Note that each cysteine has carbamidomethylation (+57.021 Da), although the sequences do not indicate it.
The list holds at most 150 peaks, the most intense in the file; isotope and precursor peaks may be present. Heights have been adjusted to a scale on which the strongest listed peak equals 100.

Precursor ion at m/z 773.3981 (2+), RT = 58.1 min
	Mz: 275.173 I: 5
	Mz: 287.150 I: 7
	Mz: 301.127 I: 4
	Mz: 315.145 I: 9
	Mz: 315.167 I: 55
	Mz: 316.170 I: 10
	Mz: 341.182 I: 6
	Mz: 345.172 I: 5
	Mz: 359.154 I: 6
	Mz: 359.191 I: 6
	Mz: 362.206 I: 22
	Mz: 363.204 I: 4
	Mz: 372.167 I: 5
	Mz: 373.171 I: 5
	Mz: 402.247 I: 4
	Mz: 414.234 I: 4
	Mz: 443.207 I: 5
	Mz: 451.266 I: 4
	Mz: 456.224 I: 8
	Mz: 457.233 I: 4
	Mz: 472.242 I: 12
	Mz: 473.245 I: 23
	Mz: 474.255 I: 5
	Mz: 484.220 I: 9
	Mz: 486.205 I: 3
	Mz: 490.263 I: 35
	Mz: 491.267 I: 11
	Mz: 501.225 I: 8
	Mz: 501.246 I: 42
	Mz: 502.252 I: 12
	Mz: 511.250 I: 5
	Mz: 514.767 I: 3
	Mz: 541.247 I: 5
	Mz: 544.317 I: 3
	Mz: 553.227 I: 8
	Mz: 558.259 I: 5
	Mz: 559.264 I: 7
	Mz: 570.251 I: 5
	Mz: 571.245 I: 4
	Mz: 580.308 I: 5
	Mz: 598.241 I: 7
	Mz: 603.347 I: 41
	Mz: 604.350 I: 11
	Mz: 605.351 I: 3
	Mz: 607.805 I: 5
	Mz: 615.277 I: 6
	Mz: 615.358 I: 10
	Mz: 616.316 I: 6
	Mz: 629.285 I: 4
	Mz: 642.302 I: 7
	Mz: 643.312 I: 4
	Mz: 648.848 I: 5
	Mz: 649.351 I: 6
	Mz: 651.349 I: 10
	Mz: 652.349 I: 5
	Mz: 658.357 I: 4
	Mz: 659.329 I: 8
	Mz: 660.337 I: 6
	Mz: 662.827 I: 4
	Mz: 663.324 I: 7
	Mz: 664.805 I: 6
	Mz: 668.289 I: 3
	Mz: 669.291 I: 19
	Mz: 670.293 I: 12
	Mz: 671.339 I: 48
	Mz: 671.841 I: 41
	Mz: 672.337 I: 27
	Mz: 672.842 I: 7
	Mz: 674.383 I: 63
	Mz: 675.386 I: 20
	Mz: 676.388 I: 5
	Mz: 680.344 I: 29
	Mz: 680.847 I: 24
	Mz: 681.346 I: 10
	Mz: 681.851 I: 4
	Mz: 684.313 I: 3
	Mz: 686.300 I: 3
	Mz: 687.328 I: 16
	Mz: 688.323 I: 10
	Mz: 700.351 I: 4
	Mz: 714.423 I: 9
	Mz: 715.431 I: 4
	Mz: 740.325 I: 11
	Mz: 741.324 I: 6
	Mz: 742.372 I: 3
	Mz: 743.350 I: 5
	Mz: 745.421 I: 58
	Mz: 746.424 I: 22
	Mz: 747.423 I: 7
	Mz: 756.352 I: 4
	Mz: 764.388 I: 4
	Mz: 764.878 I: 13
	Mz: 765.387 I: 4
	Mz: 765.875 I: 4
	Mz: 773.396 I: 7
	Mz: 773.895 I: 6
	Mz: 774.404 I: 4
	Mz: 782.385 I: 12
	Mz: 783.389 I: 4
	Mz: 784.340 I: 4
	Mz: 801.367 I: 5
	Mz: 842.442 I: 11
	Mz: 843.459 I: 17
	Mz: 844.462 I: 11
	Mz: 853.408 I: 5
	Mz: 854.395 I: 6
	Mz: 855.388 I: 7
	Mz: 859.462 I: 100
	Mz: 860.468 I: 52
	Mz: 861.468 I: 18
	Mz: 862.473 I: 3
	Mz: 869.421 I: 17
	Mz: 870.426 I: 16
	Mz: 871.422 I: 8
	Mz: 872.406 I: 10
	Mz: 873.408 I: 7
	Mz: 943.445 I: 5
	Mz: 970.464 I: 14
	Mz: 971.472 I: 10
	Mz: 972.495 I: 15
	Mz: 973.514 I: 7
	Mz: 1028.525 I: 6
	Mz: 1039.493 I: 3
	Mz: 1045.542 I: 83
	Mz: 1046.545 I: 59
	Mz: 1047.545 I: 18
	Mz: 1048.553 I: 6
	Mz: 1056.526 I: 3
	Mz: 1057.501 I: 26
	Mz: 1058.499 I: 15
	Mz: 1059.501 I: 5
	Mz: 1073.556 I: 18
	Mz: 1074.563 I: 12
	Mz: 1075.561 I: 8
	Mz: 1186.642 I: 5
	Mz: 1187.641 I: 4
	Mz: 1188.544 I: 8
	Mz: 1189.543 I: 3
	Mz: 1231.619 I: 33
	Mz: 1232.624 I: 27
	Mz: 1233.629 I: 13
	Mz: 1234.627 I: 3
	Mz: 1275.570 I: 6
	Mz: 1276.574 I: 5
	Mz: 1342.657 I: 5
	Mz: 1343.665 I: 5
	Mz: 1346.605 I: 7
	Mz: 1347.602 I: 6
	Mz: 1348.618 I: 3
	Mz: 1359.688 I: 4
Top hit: SVQWWNAALQSGAK (0.99)
Modified residues: none | Formula: C70H104N20O20 | Precursor error: +5.2 ppm | Matched intensity: 67% | Backbone bonds with an ion: 10 of 13 | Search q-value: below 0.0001 | Order not shown by the fragments: S1-V2, G12-K14
Annotated peaks:
275.173 → y3
287.150 → internal QW-CO
315.145 → internal QW
315.167 → b3
316.170 → b3 isotope
362.206 → y4
372.167 → internal WNA
443.207 → internal WNAA
484.220 → b4-NH3
490.263 → y5
491.267 → y5 isotope
501.225 → internal QWW
501.246 → b4
502.252 → b4 isotope
514.767 → y10-NH3++
603.347 → y6
604.350 → y6 isotope
605.351 → y6 2nd isotope
607.805 → y11-NH3++
616.316 → y11++
659.329 → a5
660.337 → a5 isotope
671.339 → y12-H2O++
671.841 → y12-H2O++ isotope
672.337 → y12-H2O++ 2nd isotope
672.842 → y12-H2O++ 3rd isotope
674.383 → y7
675.386 → y7 isotope
676.388 → y7 2nd isotope
680.344 → y12++
680.847 → y12++ isotope
681.346 → y12++ 2nd isotope
681.851 → y12++ 3rd isotope
687.328 → b5
745.421 → y8
746.424 → y8 isotope
747.423 → y8 2nd isotope
764.388 → p-H2O++
764.878 → p-NH3++
773.396 → p++
773.895 → p++ isotope
774.404 → p++ 2nd isotope
784.340 → b6-NH3
801.367 → b6
842.442 → y9-NH3
854.395 → b7-H2O
859.462 → y9
860.468 → y9 isotope
861.468 → y9 2nd isotope
862.473 → y9 3rd isotope
872.406 → b7
873.408 → b7 isotope
943.445 → b8
1028.525 → y10-NH3
1039.493 → b9-NH3
1045.542 → y10
1046.545 → y10 isotope
1047.545 → y10 2nd isotope
1048.553 → y10 3rd isotope
1056.526 → b9
1231.619 → y11
1232.624 → y11 isotope
1233.629 → y11 2nd isotope
1234.627 → y11 3rd isotope
1342.657 → y12-NH3
1343.665 → y12-NH3 isotope
1359.688 → y12

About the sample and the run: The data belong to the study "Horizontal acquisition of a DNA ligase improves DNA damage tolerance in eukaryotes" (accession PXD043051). The origin of the sample is Adineta vaga. Experimental condition: material: whole animal soluble protein extract. Peptides were generated by digestion with trypsin. Spectra were acquired on timsTOF Pro.